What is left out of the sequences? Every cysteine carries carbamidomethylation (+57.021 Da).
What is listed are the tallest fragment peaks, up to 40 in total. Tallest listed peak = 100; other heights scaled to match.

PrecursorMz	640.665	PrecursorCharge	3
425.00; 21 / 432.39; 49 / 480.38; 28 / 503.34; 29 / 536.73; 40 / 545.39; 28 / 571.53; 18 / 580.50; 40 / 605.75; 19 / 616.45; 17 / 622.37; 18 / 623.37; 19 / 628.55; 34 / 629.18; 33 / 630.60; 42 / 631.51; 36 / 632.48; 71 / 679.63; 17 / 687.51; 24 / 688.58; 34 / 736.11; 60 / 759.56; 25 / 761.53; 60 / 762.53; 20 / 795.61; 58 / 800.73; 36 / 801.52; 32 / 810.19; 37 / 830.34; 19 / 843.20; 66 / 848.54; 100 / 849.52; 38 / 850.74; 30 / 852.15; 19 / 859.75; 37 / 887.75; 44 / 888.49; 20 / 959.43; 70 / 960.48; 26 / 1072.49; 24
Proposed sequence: SDVTNLEEALSESITIAK, 99%
PTMs: none
Calculated monoisotopic mass: 1918.9735 Da
Share of listed intensity explained: 73%
Cleavages seen: 12 of 17
Observed mass: 1918.973 Da
Residues whose order the peaks leave open: S1-D2, T4-E8
Interpreted peaks: 432.39 y4; 545.39 y5 +I; 632.48 y6 +S; 761.53 y7 +E; 848.54 y8 +S; 425.00 y8^2; 810.19 y15^2; 859.75 y16^2 +V; 888.49 b8; 959.43 b9 +A; 480.38 b9^2; 1072.49 b10 +L; 536.73 b10^2; 580.50 b11^2 +S; 688.58 b13^2 +ES; 795.61 b15^2 +IT; 852.15 b16^2 +I; 887.75 b17^2 +A; 571.53 b11-H2O^2; 679.63 b13-H2O^2; 736.11 b14-H2O^2; 843.20 b16-H2O^2; 759.56 y14^2 or b7; 762.53 y7 M+1; 849.52 y8 M+1; 960.48 b9 M+1

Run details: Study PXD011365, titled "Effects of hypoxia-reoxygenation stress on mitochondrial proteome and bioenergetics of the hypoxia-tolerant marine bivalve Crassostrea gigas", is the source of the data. Species: Magallana gigas. For digestion, trypsin was used. Precursors were fragmented using CID. Fragment m/z values are accurate only to about 0.5.